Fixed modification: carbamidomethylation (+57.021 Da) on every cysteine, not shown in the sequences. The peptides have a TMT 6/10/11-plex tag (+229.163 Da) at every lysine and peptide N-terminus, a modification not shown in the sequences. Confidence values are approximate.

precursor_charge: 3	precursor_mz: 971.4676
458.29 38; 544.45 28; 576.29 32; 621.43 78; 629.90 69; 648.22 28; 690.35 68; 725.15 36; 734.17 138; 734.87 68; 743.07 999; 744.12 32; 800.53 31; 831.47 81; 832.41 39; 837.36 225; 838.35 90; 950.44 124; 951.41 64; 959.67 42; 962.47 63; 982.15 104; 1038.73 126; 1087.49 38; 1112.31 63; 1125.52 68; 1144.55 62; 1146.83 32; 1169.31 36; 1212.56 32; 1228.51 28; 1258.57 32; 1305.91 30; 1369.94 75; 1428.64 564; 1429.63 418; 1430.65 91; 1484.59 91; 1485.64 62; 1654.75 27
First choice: VEYPIMYSTDPENGHIFNCIQR
Match confidence: high
Competing matches: nothing close
Share of listed intensity explained: 87%
Bonds covered: 14 of 21
Organism: Homo sapiens
Measured neutral mass: 2911.381 Da
Order not shown by the fragments: V1-E2, P4-I5, P11-E12, F17-N18, C19-R22
Fragment assignments:
458.29 38 = b2; 544.45 28 = y8++; 576.29 32 = y4; 621.43 78 = b3; 629.90 69 = y10++; 648.22 28 = none; 690.35 68 = none; 725.15 36 = none; 734.17 138 = y12-H2O++ or y12-NH3++; 734.87 68 = none; 743.07 999 = y12++; 744.12 32 = none; 800.53 31 = y13++; 831.47 81 = b5; 832.41 39 = b5 M+1; 837.36 225 = y6; 838.35 90 = y6 M+1; 950.44 124 = y7; 951.41 64 = y7 M+1; 959.67 42 = none; 962.47 63 = b6; 982.15 104 = b15++; 1038.73 126 = b16++; 1087.49 38 = y8; 1112.31 63 = none; 1125.52 68 = b7; 1144.55 62 = y9; 1146.83 32 = none; 1169.31 36 = b18++; 1212.56 32 = b8; 1228.51 28 = y20++; 1258.57 32 = y10; 1305.91 30 = none; 1369.94 75 = none; 1428.64 564 = b10; 1429.63 418 = b10 M+1; 1430.65 91 = none; 1484.59 91 = y12; 1485.64 62 = y12 M+1; 1654.75 27 = b12

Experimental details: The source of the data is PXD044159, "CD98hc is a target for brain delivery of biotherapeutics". Species of origin: Homo sapiens. Digested with trypsin. Acquired on Orbitrap Fusion with CID. Low-resolution MS/MS; allow 0.5 m/z on fragment masses.